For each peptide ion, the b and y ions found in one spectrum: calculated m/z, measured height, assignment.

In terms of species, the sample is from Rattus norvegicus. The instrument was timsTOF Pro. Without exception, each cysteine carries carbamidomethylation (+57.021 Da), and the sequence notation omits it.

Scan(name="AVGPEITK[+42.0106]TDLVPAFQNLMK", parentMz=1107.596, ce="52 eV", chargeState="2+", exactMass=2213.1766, mz=[228.134,278.153,325.187,391.237,454.230,505.280,567.314,633.339,668.361,780.407,838.467,851.444,939.515,948.497,1047.566,1054.542,1160.650,1167.626,1266.694,1275.677,1363.747,1376.724,1434.784,1546.830,1581.852,1647.877], I=[2,4,11,4,17,10,21,19,24,7,17,5,13,100,19,4,9,13,24,8,4,7,4,11,2,7], annotation=["b(3)","y(2)","b(4)","y(3)","b(5)","y(4)","b(6)","y(5)","b(7)","y(6)","b(8)","y(7)","b(9)","y(8)","y(9)","b(10)","y(10)","b(11)","b(12)","y(11)","b(13)","y(12)","b(14)","y(13)","b(15)","y(14)"])

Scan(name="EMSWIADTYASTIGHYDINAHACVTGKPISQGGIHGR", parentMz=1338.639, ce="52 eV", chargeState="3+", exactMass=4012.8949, mz=[596.326,718.323,811.417,1021.554,1037.042,1168.498,1206.670,1244.617,1307.718,1380.193], I=[11,35,29,52,100,20,58,46,33,86], annotation=["y(6)","b(6)","y(8)","y(10)","y(20)++","b(10)","y(12)","y(23)++","y(13)","y(26)++"])

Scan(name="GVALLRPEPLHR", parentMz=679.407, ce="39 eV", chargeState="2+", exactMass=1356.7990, mz=[341.218,522.315,610.404,748.410,836.499,1046.636,1183.695], I=[81,68,100,99,57,35,88], annotation=["b(4)","y(4)","b(6)","y(6)","b(8)","b(10)","b(11)"])